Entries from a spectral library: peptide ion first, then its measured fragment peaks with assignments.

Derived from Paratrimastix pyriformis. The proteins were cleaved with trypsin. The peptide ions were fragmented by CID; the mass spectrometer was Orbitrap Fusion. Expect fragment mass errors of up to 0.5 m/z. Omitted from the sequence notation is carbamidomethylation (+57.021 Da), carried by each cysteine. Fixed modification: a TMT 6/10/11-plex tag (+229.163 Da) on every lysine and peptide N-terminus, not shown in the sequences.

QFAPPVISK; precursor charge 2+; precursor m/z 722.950
230.2,4.1
247.2,1.3
330.3,4.7 [a_1]
358.2,13.8 [b_1]
376.4,6.3 [y_1]
435.3,3.5 [y_6^2]
463.2,9.9 [y_2]
477.3,5.8 [a_2]
504.2,1.5
505.2,24.2 [b_2]
506.0,1.3 [b_2 isotope]
548.2,8.5 [a_3]
562.1,1.2
575.3,1.9
576.3,78.7 [b_3 or y_3]
577.4,3.9
593.6,2.2
629.7,8.9
631.6,1.4
635.0,1.3
645.4,3.3 [a_4]
649.1,2.3
650.6,1.3
663.7,4.3
664.4,10.1
666.0,1.5
669.8,1.2
673.2,10.7 [b_4]
674.2,1.9 [b_4 isotope]
675.4,1.5
691.2,1.7
697.7,1.9
700.4,1.5
701.5,3.9
702.2,5.3
705.1,3.0
706.3,2.0
707.2,1.2
708.5,1.9
709.5,13.0
710.6,3.3
711.6,3.3
714.2,11.2 [parent-18^2]
772.5,9.1 [y_5]
784.6,2.0
803.1,1.8
851.4,1.6
852.4,1.4
868.5,1.3
869.6,100.0 [y_6]
871.1,5.9
885.3,1.5
896.4,1.2
904.1,1.7
940.6,17.4 [y_7]
982.7,5.6 [b_7]
1069.8,2.9
1087.7,15.5 [y_8]
1088.7,2.0 [y_8 isotope]
1215.9,3.6
1286.8,2.1
1287.8,4.0
1289.9,7.3
1290.9,9.1
Conf.: high

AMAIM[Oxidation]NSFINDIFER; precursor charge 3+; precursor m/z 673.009
304.4,10.1
376.5,9.1
382.2,21.0
382.9,11.2
439.4,25.5
451.2,36.4 [y_3]
463.4,10.9
471.4,16.1
473.7,39.0 [b_7-18^2]
474.3,25.0
483.0,67.5 [b_7^2]
484.0,9.4
492.1,9.0
493.7,9.4
527.5,15.0 [y_8^2]
530.3,14.7
533.9,18.1
539.4,13.4
547.4,100.0
556.7,19.3
564.2,13.0 [y_4]
570.7,8.4
602.1,28.3
603.5,11.5
604.4,12.2
612.8,35.2 [b_9^2]
613.5,28.1
616.5,39.3 [b_4]
617.6,12.3 [b_4 isotope]
619.7,9.1
641.7,11.2
642.4,10.2
656.5,13.0
661.4,44.5
664.3,24.0
679.6,13.3
691.8,8.5
699.4,8.8
701.6,11.4 [y_11^2]
718.9,15.5
727.2,15.3
727.9,14.7
763.4,29.3 [b_5]
764.4,8.8 [b_5 isotope]
775.6,19.4
777.5,20.1
778.7,13.4
784.2,35.2 [b_12^2]
793.4,59.6 [y_6]
794.3,22.9 [y_6 isotope]
857.8,14.2
886.6,9.5
902.0,17.9
903.0,13.5
906.4,52.1 [y_7]
907.5,50.3
922.3,9.6
941.7,20.5
946.4,12.4
1053.6,20.9 [y_8]
1054.6,18.6
1077.7,9.2
1111.7,10.7
1112.8,9.3
Conf.: fairly high